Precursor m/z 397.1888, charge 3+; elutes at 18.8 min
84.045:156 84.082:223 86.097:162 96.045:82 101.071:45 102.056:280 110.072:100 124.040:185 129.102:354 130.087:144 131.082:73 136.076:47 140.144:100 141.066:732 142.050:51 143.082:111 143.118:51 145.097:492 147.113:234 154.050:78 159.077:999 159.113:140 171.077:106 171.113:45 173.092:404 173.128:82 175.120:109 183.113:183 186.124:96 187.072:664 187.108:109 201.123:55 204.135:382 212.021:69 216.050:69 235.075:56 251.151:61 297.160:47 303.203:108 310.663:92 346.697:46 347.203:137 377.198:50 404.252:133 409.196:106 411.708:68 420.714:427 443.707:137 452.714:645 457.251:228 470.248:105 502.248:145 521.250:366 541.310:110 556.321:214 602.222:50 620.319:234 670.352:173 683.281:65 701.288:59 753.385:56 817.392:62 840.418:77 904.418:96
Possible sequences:
  GEVSM(ox)EHTVGK - confident, 99%
Modified residues: oxidation on M5
Chemical formula: C48H80N14O19S
Mass error: +0.1 ppm
Share of listed intensity explained: 54%
Bonds covered: 9 of 10
Taxon: Ectocarpus siliculosus
Observed mass: 1188.545 Da
Residues whose order the peaks leave open: G1-E2
Identified fragments: imm. E-H2O 84.045, imm. K-NH3 84.082, imm. E 102.056, imm. H 110.072, y1-H2O 129.102, y1-NH3 130.087, y1 147.113, a2 159.077, y2-H2O 186.124, b2 187.072, y2-NH3 187.108, y2 204.135, y3 303.203, y7-CH4SO²⁺ 377.198, y4 404.252, y7²⁺ 409.196, y8-CH4SO²⁺ 420.714, y8-H2O²⁺ 443.707, y8²⁺ 452.714, y9-CH4SO²⁺ 470.248, y9²⁺ 502.248, y5 541.310, y6 670.352, y7-CH4SO 753.385, y7 817.392, y8-CH4SO 840.418, y8 904.418

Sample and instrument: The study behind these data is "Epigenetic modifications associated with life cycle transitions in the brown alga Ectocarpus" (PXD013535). Source species: Ectocarpus siliculosus. Sample details: strain: Ec32; material: histones from isolated nuclei; extract: acid-extracted histones, SDS-PAGE gel band, protease digest. The protein sample was treated with trypsin for digestion. Acquired on Q Exactive HF-X with HCD.